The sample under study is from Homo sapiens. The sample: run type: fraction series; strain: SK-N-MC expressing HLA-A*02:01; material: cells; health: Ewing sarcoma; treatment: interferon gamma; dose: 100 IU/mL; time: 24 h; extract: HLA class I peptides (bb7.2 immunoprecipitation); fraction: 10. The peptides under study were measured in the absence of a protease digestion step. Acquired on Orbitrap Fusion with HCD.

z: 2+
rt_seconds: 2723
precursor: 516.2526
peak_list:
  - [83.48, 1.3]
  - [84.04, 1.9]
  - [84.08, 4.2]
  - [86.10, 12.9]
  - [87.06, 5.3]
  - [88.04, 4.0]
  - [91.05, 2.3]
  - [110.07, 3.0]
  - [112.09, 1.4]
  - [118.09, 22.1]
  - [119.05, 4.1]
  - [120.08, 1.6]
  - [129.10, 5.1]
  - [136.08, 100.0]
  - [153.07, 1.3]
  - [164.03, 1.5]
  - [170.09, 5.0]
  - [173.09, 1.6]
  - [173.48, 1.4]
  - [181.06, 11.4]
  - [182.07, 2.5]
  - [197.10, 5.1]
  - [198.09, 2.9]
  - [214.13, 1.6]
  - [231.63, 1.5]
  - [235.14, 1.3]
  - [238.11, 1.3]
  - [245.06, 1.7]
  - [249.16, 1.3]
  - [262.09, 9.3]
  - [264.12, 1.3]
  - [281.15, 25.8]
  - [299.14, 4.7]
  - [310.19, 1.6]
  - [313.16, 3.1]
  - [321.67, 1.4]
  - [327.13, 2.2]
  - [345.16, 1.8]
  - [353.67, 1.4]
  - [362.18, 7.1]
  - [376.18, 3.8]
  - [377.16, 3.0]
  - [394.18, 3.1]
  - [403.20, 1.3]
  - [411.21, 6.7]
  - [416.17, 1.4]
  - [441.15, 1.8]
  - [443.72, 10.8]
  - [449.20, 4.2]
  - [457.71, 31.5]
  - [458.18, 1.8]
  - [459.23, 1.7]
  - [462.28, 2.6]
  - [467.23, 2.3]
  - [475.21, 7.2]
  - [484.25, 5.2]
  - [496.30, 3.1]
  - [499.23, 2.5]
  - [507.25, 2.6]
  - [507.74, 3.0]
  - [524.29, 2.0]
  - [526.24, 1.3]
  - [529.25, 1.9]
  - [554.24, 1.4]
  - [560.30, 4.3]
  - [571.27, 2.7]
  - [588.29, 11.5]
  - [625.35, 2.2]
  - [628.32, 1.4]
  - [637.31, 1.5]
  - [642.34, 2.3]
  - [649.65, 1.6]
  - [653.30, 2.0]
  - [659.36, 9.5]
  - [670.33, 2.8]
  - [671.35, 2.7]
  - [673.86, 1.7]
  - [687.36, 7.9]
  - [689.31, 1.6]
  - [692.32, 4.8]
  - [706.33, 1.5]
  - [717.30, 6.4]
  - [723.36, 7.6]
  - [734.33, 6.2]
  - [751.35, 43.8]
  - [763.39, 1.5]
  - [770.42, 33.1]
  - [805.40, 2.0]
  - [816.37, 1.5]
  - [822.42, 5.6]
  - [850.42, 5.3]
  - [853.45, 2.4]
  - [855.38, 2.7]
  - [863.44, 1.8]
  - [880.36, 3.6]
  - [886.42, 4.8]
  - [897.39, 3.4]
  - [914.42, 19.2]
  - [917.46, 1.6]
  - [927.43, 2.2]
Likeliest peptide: NM(ox)GRIYYV, high
Chemical formula: C46H70N12O13S | Error: +0.0 ppm | Matched intensity: 70% | Organism: Homo sapiens | Order not fixed by the main ion series: G3-R4
Annotation:
mz,ion
86.10,immonium L/I
87.06,a1
112.09,immonium R-NH3
118.09,y1
136.08,immonium Y
198.09,b2-CH4SO
214.13,internal-GR
238.11,b4^2+
245.06,b2-NH3
262.09,b2
281.15,y2
299.14,internal-YY-CO
327.13,internal-YY
376.18,b6^2+
411.21,b4-CH4SO
449.20,b7-NH3^2+
457.71,b7^2+
458.18,b4-NH3
459.23,y7^2+
475.21,b4
484.25,prec-CH4SO^2+
507.25,prec-H2O^2+
507.74,prec-NH3^2+
524.29,b5-CH4SO
560.30,a5
571.27,b5-NH3
588.29,b5
687.36,b6-CH4SO
723.36,a6
734.33,b6-NH3
751.35,b6
770.42,y6
850.42,b7-CH4SO
853.45,y7-CH4SO
886.42,a7
897.39,b7-NH3
914.42,b7
917.46,y7